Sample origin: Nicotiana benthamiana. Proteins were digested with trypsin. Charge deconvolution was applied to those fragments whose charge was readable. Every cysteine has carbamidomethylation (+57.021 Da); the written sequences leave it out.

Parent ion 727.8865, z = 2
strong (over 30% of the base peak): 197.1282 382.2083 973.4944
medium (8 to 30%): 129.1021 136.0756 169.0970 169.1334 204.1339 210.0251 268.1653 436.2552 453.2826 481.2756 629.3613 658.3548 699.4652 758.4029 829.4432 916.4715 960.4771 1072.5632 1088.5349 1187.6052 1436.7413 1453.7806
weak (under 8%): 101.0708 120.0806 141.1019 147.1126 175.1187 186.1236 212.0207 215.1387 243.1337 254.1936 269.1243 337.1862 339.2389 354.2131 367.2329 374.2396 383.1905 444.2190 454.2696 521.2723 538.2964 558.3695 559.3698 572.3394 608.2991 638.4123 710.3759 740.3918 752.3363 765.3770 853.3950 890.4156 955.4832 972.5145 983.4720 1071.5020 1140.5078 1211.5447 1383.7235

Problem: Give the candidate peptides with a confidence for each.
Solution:
* APVVQSSQPWVEK, 99%

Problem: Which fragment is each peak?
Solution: 147.11 is y1, 658.35 is y5, 960.48 is y8, 1088.53 is y9, 1187.61 is y10, 1383.72 is y12, 169.10 is b2, 268.17 is b3, 367.23 is b4, 129.10 is y1-H2O, 1071.50 is y9-NH3, 141.10 is a2, 339.24 is a4, 101.07 is imm(Q)

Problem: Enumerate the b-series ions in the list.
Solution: b2, b3 and b4.

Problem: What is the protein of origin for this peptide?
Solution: Replication factor C subunit 2 (LOC104242976, A0A1U7YC75, Nicotiana sylvestris), residues 2 to 14 (not unique: other genes encoding it, 2).

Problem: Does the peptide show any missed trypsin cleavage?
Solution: Count: 0.

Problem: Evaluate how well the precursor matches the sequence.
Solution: The expected m/z is 727.8855, making the error +1.3 ppm.